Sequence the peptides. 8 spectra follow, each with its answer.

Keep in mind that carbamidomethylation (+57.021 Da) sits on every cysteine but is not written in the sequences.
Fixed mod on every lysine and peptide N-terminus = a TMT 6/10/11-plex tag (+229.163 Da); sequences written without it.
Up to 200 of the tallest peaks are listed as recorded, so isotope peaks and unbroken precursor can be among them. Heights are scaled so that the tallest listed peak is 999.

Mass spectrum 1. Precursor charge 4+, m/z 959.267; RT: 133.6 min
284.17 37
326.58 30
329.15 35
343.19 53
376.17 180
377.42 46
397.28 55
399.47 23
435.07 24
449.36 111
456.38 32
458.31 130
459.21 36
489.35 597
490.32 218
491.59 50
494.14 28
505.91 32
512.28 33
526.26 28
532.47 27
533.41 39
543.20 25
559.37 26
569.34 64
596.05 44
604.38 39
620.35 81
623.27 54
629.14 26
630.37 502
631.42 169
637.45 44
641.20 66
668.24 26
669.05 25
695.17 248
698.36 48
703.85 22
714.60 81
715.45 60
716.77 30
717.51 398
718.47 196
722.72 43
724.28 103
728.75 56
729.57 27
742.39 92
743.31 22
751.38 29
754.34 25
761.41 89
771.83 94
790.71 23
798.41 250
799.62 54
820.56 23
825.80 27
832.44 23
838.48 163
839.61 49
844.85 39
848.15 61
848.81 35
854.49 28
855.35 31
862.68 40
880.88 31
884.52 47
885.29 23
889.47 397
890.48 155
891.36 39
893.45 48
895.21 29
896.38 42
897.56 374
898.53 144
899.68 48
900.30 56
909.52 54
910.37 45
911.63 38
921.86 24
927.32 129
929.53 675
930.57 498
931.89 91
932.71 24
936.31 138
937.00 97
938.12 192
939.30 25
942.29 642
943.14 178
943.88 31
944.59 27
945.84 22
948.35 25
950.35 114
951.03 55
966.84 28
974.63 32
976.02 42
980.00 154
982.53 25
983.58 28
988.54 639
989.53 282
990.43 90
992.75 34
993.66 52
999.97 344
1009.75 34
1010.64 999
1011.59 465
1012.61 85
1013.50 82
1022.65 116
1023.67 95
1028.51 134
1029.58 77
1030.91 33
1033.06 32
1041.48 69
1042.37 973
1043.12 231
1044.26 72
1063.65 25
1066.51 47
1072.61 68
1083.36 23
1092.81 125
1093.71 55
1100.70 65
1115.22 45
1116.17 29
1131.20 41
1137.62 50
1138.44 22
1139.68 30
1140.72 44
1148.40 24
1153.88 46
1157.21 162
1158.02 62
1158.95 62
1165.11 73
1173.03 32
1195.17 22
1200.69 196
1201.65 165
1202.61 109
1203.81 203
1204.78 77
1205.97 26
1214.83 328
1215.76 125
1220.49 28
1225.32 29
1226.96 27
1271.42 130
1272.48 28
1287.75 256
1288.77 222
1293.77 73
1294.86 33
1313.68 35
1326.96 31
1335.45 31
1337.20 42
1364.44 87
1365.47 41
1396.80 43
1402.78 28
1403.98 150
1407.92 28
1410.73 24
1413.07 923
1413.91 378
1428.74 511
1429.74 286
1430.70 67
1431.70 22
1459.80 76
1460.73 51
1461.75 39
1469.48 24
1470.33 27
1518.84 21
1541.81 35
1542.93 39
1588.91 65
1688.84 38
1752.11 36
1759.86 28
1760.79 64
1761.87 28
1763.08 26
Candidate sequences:
* LPETQVLPGEIDETPLSKPGHDLASMEDK, very strong, 99%
Chemical formula: C160[13C]12H280N37[15N]3O55S; Calculated monoisotopic mass: 3833.0377 Da; Backbone bonds with an ion: 19 of 28; Observed mass: 3833.039 Da
Fragment annotation: 343.19 = b1 | 376.17 = y1 | 449.36 = b6²⁺ | 620.35 = y3 | 695.17 = y15³⁺ or b11-H2O²⁺ | 751.38 = y4 | 771.83 = y17³⁺ | 798.41 = b5 | 838.48 = y5 | 839.61 = y5 M+1 | 897.56 = b6 | 898.53 = b6 M+1 | 909.52 = y6 | 937.00 = y13²⁺ | 942.29 = y22³⁺ | 980.00 = y23³⁺ | 999.97 = b24³⁺ | 1010.64 = b7 | 1011.59 = b7 M+1 | 1022.65 = y7 | 1023.67 = y7 M+1 | 1042.37 = y15²⁺ | 1092.81 = y16²⁺ | 1137.62 = y8 | 1138.44 = y8 M+1 | 1157.21 = y17²⁺ | 1203.81 = b18²⁺ | 1214.83 = y18²⁺ | 1271.42 = y19²⁺ | 1293.77 = b10 | 1294.86 = b10 M+1 | 1364.44 = y21²⁺ | 1403.98 = y22-H2O²⁺ | 1413.07 = y22²⁺ | 1428.74 = y11 | 1429.74 = y11 M+1

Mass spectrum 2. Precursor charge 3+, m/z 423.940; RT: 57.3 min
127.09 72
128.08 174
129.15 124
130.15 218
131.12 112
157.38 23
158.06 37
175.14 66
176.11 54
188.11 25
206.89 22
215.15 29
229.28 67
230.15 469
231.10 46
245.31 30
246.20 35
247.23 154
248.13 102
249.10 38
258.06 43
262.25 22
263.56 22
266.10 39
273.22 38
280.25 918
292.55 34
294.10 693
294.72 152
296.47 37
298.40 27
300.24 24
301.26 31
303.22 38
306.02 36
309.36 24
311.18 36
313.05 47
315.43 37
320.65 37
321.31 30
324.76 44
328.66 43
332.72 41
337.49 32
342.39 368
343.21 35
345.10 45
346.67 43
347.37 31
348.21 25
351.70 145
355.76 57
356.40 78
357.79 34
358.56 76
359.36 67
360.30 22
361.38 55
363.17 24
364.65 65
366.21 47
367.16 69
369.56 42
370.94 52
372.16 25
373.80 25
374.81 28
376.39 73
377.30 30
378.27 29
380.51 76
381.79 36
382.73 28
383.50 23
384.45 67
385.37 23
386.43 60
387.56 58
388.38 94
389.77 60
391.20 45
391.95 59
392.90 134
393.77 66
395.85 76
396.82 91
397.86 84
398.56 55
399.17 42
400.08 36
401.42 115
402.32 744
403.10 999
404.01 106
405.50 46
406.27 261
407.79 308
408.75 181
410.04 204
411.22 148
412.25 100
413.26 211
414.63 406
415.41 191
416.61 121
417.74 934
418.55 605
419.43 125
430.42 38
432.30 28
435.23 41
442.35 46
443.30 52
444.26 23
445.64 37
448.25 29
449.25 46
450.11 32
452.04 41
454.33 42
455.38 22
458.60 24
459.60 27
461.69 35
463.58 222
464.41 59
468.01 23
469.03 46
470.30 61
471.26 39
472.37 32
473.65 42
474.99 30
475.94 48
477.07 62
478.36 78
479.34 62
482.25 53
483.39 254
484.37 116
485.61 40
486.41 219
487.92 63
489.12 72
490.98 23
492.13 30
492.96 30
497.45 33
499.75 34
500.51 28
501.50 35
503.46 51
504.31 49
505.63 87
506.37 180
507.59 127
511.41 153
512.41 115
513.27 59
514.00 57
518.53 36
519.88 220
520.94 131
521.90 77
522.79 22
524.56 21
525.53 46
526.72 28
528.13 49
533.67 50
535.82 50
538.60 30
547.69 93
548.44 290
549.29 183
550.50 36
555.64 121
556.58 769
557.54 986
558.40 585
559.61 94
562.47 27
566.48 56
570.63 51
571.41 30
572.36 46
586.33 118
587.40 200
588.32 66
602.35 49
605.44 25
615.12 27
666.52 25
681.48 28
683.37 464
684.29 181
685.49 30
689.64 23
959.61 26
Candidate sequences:
* KPPSGIGR, very strong, 98%
Chemical formula: C51[13C]8H102N14[15N]2O14; Calculated monoisotopic mass: 1268.7971 Da; Backbone bonds with an ion: 6 of 7; Observed mass: 1268.798 Da
Fragment annotation: 175.14 = y1 | 294.10 = y6²⁺ or b1²⁺ | 342.39 = y7²⁺ | 402.32 = y4 | 463.58 = b5²⁺ | 519.88 = b6²⁺ | 548.44 = b7²⁺ | 586.33 = y6 | 587.40 = b1 | 588.32 = b1 M+1 | 683.37 = y7 | 684.29 = y7 M+1

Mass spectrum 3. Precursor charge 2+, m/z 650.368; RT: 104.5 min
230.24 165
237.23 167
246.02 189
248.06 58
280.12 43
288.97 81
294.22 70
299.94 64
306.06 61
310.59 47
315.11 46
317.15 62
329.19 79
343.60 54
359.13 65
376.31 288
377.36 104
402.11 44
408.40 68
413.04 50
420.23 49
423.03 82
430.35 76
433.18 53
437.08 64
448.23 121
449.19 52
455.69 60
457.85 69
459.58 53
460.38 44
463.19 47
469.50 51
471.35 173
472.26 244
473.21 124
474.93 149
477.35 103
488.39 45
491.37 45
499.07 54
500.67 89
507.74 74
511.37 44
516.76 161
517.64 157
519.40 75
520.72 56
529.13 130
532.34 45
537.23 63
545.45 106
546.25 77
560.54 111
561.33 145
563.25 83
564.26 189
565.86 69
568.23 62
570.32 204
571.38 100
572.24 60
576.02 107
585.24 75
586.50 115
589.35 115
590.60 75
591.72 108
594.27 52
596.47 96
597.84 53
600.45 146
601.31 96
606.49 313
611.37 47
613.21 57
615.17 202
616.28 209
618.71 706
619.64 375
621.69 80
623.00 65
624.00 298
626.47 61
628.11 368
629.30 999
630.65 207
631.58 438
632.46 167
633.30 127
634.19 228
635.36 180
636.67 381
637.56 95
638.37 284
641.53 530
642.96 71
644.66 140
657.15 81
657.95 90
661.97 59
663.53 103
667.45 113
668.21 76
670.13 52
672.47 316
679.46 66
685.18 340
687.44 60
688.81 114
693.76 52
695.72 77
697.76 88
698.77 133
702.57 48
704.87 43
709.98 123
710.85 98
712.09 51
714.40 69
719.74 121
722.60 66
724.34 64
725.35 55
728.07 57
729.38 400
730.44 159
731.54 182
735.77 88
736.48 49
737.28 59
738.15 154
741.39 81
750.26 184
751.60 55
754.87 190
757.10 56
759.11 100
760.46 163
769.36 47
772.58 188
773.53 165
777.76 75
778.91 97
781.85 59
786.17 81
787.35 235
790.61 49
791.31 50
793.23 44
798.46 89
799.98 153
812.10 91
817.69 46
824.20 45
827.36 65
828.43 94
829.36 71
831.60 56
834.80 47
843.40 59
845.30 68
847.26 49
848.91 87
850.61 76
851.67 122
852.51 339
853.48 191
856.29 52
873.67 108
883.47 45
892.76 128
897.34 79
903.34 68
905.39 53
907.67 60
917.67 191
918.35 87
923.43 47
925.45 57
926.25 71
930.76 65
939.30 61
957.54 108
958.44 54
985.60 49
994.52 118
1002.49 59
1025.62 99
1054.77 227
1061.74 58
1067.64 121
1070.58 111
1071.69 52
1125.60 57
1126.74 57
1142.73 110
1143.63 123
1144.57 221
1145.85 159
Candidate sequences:
* MPLTGVEPAR, strong, 90%
Chemical formula: C54[13C]4H99N14[15N]O16S; Calculated monoisotopic mass: 1298.7219 Da; Backbone bonds with an ion: 6 of 9; Observed mass: 1298.721 Da
Fragment annotation: 246.02 = y2 | 430.35 = a2 | 472.26 = y4 | 628.11 = y6 | 641.53 = p-H2O²⁺ | 672.47 = b4 | 729.38 = y7 | 730.44 = y7 M+1 | 828.43 = b6 | 957.54 = b7 | 958.44 = b7 M+1 | 1125.60 = b9

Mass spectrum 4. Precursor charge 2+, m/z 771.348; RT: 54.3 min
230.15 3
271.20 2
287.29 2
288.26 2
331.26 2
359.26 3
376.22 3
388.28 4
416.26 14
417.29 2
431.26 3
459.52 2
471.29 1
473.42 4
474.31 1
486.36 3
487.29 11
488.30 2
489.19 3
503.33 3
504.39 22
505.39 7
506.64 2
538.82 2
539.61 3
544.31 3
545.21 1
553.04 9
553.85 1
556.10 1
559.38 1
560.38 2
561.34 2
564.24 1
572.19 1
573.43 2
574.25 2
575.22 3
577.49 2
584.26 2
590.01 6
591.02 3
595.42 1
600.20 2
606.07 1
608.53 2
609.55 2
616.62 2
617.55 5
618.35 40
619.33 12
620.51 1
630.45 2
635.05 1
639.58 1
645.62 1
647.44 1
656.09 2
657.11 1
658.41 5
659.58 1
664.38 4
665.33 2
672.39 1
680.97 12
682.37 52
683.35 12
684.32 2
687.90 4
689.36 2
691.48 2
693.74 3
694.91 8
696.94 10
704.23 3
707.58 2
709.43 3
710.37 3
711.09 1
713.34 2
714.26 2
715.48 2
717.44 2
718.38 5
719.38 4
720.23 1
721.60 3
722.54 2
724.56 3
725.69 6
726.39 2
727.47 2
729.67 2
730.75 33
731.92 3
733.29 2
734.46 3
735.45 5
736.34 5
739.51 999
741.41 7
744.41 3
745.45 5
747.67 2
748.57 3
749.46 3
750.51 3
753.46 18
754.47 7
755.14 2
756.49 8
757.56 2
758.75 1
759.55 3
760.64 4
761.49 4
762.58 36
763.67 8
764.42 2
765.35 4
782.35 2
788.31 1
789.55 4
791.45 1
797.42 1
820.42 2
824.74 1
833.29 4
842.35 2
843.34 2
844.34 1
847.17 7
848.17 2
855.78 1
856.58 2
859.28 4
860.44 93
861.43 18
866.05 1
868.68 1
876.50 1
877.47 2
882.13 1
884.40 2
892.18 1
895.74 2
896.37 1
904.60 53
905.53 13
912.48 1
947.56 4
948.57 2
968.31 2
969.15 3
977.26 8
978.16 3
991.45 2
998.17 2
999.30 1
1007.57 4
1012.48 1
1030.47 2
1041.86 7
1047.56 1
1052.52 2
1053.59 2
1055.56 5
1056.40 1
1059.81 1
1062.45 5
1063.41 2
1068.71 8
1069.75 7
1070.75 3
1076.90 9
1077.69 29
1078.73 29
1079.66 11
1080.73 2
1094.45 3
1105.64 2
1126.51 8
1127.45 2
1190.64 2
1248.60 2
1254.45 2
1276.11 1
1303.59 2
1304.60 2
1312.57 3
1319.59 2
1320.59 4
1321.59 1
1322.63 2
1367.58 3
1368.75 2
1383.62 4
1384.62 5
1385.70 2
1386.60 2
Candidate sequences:
* GEAGNSDSM(+15.99)CLR, strong, 90%
Chemical formula: C56[13C]4H101N18[15N]O24S2; Calculated monoisotopic mass: 1540.6813 Da; Backbone bonds with an ion: 1 of 11; Observed mass: 1540.681 Da
Fragment annotation: 682.37 = y5 | 683.35 = y5 M+1 | 762.58 = p-H2O²⁺ | 860.44 = b7 | 861.43 = b7 M+1

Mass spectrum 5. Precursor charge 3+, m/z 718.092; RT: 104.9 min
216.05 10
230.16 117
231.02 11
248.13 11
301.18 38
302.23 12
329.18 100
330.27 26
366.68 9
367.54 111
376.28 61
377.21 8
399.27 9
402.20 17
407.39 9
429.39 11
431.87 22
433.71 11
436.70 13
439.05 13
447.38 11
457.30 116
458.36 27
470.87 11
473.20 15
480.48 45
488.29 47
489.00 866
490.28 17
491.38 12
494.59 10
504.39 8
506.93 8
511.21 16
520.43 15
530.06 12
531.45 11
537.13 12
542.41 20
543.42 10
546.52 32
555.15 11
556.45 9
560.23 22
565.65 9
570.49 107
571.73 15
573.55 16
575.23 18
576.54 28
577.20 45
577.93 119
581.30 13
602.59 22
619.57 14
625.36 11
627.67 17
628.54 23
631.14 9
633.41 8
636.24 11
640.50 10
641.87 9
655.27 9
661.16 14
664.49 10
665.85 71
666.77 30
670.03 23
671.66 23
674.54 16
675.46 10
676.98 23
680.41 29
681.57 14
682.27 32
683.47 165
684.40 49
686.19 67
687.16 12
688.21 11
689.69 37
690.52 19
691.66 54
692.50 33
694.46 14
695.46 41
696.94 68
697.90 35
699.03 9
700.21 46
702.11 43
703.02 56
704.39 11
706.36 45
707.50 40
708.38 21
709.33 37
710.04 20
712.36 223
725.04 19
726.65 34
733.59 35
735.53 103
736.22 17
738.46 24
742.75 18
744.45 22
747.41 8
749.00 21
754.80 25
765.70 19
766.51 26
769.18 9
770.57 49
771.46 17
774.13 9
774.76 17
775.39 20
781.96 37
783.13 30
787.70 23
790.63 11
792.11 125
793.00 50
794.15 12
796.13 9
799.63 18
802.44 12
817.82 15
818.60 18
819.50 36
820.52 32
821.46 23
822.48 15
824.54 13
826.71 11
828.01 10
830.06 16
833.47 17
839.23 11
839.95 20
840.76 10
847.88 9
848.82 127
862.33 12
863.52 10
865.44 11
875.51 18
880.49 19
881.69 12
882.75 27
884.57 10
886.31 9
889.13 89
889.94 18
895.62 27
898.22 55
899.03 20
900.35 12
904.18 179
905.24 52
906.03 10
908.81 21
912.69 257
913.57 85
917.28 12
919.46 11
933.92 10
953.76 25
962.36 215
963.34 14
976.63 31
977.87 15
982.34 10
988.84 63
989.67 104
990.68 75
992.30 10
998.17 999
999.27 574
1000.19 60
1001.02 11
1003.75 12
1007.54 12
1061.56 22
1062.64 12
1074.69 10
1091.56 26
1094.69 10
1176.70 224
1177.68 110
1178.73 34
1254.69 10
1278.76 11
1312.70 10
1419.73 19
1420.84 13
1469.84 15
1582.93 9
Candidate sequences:
* VQLLSQYDNEKK, very strong, 99%
Chemical formula: C88[13C]12H165N20[15N]3O28; Calculated monoisotopic mass: 2151.2508 Da; Backbone bonds with an ion: 10 of 11; Observed mass: 2151.254 Da
Fragment annotation: 301.18 = a1 | 329.18 = b1 | 367.54 = y2²⁺ | 376.28 = y1 | 377.21 = y1 M+1 | 431.87 = y3²⁺ | 457.30 = b2 | 458.36 = b2 M+1 | 489.00 = y4²⁺ | 542.41 = a3 | 570.49 = b3 | 683.47 = b4 | 684.40 = b4 M+1 | 712.36 = p-H2O³⁺ | 733.59 = y2 | 735.53 = y8²⁺ | 770.57 = b5 | 771.46 = b5 M+1 | 792.11 = y9²⁺ | 848.82 = y10²⁺ | 889.13 = b11²⁺ | 912.69 = y11²⁺ | 976.63 = y4 | 1061.56 = b7 | 1062.64 = b7 M+1 | 1091.56 = y5 | 1176.70 = b8 | 1177.68 = b8 M+1

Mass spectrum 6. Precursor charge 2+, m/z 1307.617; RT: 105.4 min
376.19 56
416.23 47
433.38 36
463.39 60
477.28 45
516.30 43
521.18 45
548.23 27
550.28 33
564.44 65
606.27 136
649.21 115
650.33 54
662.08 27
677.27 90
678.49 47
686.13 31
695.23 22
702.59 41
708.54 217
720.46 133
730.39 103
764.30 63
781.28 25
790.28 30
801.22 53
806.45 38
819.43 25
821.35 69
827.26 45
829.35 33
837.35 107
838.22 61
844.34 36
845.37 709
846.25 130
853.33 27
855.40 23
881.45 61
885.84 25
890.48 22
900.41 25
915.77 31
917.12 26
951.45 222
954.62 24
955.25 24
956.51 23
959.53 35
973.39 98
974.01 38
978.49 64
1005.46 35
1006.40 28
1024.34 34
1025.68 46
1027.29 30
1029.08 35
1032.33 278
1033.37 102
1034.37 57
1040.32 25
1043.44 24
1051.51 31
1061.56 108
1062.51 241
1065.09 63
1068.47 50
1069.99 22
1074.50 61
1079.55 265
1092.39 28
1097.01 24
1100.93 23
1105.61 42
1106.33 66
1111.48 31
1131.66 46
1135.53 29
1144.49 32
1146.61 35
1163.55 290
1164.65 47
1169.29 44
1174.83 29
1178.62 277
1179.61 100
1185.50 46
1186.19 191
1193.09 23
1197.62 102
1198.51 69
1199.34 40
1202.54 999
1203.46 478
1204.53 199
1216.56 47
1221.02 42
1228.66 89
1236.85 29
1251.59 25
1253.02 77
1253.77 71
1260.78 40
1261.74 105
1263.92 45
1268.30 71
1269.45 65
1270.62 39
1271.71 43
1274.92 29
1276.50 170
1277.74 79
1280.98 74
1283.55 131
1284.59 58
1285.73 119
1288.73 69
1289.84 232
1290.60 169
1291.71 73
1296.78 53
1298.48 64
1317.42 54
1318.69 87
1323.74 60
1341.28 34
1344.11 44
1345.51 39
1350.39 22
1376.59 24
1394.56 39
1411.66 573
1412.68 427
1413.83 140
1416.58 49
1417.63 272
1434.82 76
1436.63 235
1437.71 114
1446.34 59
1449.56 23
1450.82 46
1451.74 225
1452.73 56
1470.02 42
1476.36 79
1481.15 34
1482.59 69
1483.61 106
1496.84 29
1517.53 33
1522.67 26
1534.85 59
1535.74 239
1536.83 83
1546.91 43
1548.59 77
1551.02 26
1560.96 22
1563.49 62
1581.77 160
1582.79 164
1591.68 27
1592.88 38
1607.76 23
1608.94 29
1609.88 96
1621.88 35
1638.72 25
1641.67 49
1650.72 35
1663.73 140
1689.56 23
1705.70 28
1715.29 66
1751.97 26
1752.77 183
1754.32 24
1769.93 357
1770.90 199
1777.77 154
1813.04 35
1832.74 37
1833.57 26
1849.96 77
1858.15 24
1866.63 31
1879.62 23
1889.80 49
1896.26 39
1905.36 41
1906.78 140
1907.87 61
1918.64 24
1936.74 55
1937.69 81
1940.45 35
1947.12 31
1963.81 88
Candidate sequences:
* EGQWDCSACLVQNEGSSTK, very strong, 99%
Chemical formula: C102[13C]8H174N28[15N]2O39S2; Calculated monoisotopic mass: 2613.2205 Da; Backbone bonds with an ion: 15 of 18; Observed mass: 2613.219 Da
Fragment annotation: 376.19 = y1 | 416.23 = b2 | 477.28 = y2 | 516.30 = a3 | 564.44 = y3 | 708.54 = y5 | 730.39 = b4 | 819.43 = y6-H2O | 837.35 = y6 | 838.22 = y6 M+1 | 845.37 = b5 | 846.25 = b5 M+1 | 951.45 = y7 | 1005.46 = b6 | 1006.40 = b6 M+1 | 1061.56 = y8-H2O | 1062.51 = y8-NH3 | 1074.50 = b7-H2O | 1079.55 = y8 | 1092.39 = b7 | 1135.53 = a8 | 1163.55 = b8 | 1164.65 = b8 M+1 | 1178.62 = y9 | 1179.61 = y9 M+1 | 1436.63 = b10 | 1437.71 = b10 M+1 | 1451.74 = y11 | 1452.73 = y11 M+1 | 1535.74 = b11 | 1536.83 = b11 M+1 | 1609.88 = y13 | 1663.73 = b12 | 1752.77 = y14-NH3 | 1769.93 = y14 | 1770.90 = y14 M+1 | 1777.77 = b13 | 1889.80 = b14-NH3 | 1906.78 = b14 | 1907.87 = b14 M+1 | 1963.81 = b15

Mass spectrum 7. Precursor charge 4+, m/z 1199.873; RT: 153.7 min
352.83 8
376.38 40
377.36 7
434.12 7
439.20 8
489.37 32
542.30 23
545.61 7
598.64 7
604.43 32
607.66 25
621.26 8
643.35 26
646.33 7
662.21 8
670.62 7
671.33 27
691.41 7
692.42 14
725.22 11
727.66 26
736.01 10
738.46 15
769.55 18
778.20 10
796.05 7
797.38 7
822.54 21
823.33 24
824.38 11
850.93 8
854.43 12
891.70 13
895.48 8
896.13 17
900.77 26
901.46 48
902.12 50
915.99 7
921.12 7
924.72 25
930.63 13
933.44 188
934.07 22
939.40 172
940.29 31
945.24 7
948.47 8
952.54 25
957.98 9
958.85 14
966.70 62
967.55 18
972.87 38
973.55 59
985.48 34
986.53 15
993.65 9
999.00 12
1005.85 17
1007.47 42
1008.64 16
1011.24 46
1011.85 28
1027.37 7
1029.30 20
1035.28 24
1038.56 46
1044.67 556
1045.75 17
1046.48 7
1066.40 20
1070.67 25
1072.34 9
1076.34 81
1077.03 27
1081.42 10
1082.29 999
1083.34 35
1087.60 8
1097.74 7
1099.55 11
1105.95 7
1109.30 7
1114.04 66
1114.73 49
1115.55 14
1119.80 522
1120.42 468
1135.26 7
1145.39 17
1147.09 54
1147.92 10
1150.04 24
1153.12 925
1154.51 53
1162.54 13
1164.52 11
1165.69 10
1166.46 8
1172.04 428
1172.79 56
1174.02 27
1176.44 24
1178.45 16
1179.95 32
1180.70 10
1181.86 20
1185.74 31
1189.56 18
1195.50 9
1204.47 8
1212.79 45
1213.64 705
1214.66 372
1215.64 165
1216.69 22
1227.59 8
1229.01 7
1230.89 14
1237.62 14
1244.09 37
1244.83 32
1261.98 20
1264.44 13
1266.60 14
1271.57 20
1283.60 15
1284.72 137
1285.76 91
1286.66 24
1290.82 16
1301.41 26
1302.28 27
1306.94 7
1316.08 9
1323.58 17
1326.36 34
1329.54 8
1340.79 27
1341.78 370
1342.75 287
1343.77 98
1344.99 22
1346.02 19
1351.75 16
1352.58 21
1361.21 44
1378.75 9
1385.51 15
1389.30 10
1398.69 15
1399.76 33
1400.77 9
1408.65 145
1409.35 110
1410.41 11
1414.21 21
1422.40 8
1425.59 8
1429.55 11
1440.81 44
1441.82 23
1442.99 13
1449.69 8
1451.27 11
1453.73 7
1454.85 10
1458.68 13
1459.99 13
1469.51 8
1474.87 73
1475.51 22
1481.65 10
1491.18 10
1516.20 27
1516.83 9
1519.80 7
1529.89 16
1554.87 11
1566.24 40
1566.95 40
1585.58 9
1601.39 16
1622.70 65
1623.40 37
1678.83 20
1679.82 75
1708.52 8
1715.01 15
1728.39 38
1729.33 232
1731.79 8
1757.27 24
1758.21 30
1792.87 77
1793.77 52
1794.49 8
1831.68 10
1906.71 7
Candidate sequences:
* GDQIGSYFGSVLCSVDVDKDTITDVLLVGAPMYMSDLK, very strong, 99%
Chemical formula: C204[13C]12H346N45[15N]3O67S3; Calculated monoisotopic mass: 4795.4619 Da; Backbone bonds with an ion: 14 of 37; Observed mass: 4795.463 Da
Fragment annotation: 376.38 = y1 | 377.36 = y1 M+1 | 489.37 = y2 | 604.43 = y3 | 643.35 = b4 | 822.54 = y5 | 933.44 = b7-NH3 | 985.48 = y6 | 986.53 = y6 M+1 | 1153.12 = y27³⁺ | 1154.51 = b9 | 1213.64 = y8 | 1214.66 = y8 M+1 | 1284.72 = y9 | 1285.76 = y9 M+1 | 1301.41 = b20²⁺ | 1340.79 = b11 | 1341.78 = y10 | 1342.75 = y10 M+1 | 1408.65 = b22²⁺ | 1440.81 = y11 | 1729.33 = y27²⁺

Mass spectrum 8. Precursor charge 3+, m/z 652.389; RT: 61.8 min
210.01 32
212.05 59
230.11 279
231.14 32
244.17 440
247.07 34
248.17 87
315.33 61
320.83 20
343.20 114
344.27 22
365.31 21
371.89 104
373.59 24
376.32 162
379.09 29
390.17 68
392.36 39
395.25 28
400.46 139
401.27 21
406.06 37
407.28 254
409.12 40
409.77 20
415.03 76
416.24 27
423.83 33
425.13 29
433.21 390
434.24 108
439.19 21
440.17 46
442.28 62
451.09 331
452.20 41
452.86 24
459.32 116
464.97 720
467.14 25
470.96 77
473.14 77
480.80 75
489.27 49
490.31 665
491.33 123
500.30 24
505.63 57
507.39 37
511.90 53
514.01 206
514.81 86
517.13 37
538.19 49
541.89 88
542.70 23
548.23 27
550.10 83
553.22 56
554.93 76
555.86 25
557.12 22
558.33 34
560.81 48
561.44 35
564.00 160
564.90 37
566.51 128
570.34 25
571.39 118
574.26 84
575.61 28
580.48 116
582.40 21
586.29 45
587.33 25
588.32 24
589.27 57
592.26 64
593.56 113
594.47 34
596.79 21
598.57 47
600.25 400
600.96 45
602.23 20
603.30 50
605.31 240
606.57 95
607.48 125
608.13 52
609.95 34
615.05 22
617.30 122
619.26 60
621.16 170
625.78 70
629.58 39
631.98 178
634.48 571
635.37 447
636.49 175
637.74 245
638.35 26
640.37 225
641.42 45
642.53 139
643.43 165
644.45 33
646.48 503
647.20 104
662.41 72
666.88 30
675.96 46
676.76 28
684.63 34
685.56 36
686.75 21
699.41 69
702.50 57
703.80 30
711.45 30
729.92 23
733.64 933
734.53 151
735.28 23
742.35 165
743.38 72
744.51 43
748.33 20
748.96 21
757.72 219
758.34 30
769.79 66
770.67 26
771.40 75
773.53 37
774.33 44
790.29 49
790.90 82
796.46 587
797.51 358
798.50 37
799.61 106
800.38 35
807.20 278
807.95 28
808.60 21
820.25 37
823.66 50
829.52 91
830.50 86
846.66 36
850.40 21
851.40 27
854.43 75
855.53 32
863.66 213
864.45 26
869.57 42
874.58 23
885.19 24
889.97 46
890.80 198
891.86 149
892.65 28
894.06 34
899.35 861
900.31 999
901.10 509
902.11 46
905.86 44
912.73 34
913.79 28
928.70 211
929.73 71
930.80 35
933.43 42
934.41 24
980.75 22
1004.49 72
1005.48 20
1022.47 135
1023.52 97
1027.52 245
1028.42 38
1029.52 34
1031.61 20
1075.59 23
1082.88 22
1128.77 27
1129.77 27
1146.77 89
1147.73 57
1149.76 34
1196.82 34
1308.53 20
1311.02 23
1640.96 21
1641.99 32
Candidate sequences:
* IVKEPTSHDNK, very strong, 99%
Chemical formula: C78[13C]12H150N19[15N]3O25; Calculated monoisotopic mass: 1954.1456 Da; Backbone bonds with an ion: 9 of 10; Observed mass: 1954.145 Da
Fragment annotation: 343.20 = b1 | 371.89 = y4²⁺ | 376.32 = y1 | 400.46 = b3²⁺ | 442.28 = b2 | 451.09 = b8³⁺ | 464.97 = b4²⁺ | 490.31 = y2 | 491.33 = y2 M+1 | 564.00 = b6²⁺ | 605.31 = y3 | 607.48 = b7²⁺ | 646.48 = p-H2O³⁺ | 733.64 = b9²⁺ | 742.35 = y4 | 743.38 = y4 M+1 | 757.72 = y9²⁺ | 790.90 = b10²⁺ | 799.61 = b3 | 807.20 = y10²⁺ | 829.52 = y5 | 928.70 = b4 | 929.73 = b4 M+1 | 1027.52 = y7 | 1028.42 = y7 M+1

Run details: Derived from Homo sapiens. The study used BioID2 proximity labeling in intact cells to find proteins that selectively interact with the GTP-bound (active) form of Gαi1. Biotinylated proteins from cells expressing BioID2-tagged Gαi1 constructs, including a constitutively active mutant, were compared by TMT 10-plex quantitative proteomics. All conditions are multiplexed in one pooled, fractionated sample. Proteins were subjected to digestion with trypsin. Instrument: Orbitrap Fusion (fragmentation by CID). Fragment masses are of low resolution, good to about 0.5 m/z.